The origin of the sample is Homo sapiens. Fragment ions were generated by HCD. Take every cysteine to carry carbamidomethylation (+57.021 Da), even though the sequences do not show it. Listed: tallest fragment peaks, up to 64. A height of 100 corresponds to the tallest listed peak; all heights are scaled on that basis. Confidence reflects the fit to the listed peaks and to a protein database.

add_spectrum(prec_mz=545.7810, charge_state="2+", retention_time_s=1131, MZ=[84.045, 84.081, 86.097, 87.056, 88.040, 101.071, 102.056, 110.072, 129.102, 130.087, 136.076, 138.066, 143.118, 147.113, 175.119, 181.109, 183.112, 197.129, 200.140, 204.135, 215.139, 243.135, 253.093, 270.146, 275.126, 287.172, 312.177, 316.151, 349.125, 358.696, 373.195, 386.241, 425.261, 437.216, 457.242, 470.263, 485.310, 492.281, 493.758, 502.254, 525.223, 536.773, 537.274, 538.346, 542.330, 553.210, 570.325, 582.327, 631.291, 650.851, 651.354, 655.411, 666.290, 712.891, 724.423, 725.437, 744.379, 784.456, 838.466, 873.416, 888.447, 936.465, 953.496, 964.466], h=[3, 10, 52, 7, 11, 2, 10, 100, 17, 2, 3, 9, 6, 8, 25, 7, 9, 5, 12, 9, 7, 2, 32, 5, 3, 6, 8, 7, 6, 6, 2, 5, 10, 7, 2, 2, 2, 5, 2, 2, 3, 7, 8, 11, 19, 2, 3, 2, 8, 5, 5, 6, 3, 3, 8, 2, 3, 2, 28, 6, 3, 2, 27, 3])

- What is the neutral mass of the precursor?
  (m/z − 1.00728) × 2 = 1089.547 Da.

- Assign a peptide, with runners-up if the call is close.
  #1 HDNWILHR, probability 99%

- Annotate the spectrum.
  - immonium H, 110.072
- immonium L/I, 86.097
- b2, 253.093
- y6, 838.466
- y7, 953.496
- y1, 175.119
- y4, 538.346
- immonium D, 88.040
- y3, 425.261
- p-NH3²⁺, 537.274
- y5, 724.423
- y2, 312.177
- immonium N, 87.056
- p-H2O²⁺, 536.773
- b3-H2O, 349.125
- a4, 525.223
- b5, 666.290
- b4, 553.210
- y7-NH3, 936.465

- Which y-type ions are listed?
  y1, y2, y3, y4, y5, y6 and y7.

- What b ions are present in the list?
  b2, b4 and b5.